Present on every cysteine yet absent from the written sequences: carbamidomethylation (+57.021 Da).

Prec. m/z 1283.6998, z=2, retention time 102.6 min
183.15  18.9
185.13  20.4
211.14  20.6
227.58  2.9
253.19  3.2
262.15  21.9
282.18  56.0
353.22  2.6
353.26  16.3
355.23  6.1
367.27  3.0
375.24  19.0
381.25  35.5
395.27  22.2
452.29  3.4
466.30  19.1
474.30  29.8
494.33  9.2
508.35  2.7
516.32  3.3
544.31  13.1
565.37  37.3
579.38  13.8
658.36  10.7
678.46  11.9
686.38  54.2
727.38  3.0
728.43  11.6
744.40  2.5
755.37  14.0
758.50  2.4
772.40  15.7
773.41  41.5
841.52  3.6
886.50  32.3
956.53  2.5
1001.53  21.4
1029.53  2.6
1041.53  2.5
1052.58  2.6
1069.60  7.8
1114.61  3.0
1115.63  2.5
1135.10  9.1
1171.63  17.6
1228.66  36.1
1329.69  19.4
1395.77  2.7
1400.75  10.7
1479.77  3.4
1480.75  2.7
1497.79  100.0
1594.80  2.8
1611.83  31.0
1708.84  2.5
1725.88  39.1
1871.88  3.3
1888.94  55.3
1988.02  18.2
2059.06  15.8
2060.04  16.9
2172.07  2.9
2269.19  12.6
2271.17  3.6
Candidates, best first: {"IAIPIAVYNNPATGGLDLSPDVISR": 0.99}
Monoisotopic mass: 2565.3803 Da | Precursor mass error: +1.9 ppm | Matched intensity: 81% | Bonds covered: 21 of 24 | Protein match: Dihydrodipicolinate synthase family protein (MXAN_6731, Q1CXM5) | Protein positions: 129-153 | Species: Myxococcus xanthus | Precursor neutral mass: 2565.385 Da
What each peak is:
- 262.15: y_2
- 375.24: y_3
- 474.30: y_4
- 686.38: y_6
- 773.41: y_7
- 886.50: y_8
- 1001.53: y_9
- 1114.61: y_10
- 1171.63: y_11
- 1228.66: y_12
- 1329.69: y_13
- 1400.75: y_14
- 1497.79: y_15
- 1611.83: y_16
- 1725.88: y_17
- 1888.94: y_18
- 1988.02: y_19
- 2059.06: y_20
- 2269.19: y_22
- 1135.10: y_22²⁺
- 185.13: b_2
- 395.27: b_4
- 508.35: b_5
- 579.38: b_6
- 678.46: b_7
- 841.52: b_8
- 1069.60: b_10
- 1395.77: b_14
- 1479.77: y_15-H2O
- 1480.75: y_15-NH3
- 1594.80: y_16-NH3
- 1052.58: b_10-NH3
- 367.27: a_4
- 183.15: int(IP-CO)
- 211.14: int(IP)
- 282.18: int(AIP)
- 381.25: int(PIAV)
- 544.31: int(PIAVY)
- 658.36: int(PIAVYN)

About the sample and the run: Sample origin: Myxococcus xanthus DK 1622. Recorded for this sample: strain: DK1622 derivative. Proteins were cut into peptides with trypsin. These spectra were measured on Q Exactive.